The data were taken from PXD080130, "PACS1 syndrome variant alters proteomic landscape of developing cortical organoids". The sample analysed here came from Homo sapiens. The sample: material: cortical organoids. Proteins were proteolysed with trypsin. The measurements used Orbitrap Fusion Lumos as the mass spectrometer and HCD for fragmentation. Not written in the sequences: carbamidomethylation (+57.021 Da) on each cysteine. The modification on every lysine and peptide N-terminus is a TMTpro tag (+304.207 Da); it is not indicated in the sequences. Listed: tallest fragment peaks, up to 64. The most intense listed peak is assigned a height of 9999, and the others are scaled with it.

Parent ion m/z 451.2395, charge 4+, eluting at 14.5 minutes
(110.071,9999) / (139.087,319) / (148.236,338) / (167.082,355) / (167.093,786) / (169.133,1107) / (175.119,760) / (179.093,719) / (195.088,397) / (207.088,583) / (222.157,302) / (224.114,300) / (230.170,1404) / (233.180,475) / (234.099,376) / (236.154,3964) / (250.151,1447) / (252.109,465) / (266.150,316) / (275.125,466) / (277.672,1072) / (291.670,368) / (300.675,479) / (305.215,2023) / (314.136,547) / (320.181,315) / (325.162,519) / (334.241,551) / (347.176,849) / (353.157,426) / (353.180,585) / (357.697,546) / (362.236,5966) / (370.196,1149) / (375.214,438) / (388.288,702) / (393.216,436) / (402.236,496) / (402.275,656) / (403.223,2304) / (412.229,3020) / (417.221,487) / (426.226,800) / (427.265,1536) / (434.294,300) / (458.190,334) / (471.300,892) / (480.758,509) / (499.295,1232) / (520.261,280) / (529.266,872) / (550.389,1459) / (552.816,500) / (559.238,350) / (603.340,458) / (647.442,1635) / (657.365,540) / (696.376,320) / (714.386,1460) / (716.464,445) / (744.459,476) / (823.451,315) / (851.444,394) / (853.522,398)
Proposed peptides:
  GHTGGHHS(+79.97)PVK, very high, 99%
Precursor mass error: +0.4 ppm
Intensity explained: 60%
From protein: Selenocysteine lyase (SCLY, Q96I15)
Location: 122-132
Precursor neutral mass: 1800.929 Da
Stretches of unproven order: H7-S8, V10-K11
Peak labels:
* 550.389 = y2
* 647.442 = y3
* 362.236 = b1
* 499.295 = b2
* 250.151 = b2 2+
* 300.675 = b3 2+
* 657.365 = b4
* 714.386 = b5
* 357.697 = b5 2+
* 851.444 = b6
* 426.226 = b6 2+
* 434.294 = y1-NH3
* 716.464 = y4-H3PO4
* 853.522 = y5-H3PO4
* 427.265 = y5-H3PO4 2+
* 552.816 = y8-H3PO4 2+
* 603.340 = y9-H3PO4 2+
* 291.670 = b3-H2O 2+
* 320.181 = b4-H2O 2+
* 696.376 = b5-H2O
* 417.221 = b6-H2O 2+
* 529.266 = b8-H3PO4 2+
* 334.241 = a1
* 471.300 = a2
* 823.451 = a6
* 167.093 = internal-GH-CO
* 195.088 = internal-GH
* 252.109 = internal-GGH
* 275.125 = internal-HH
* 353.157 = internal-HTGG
* 110.071 = immonium H
* 305.215 = intact tag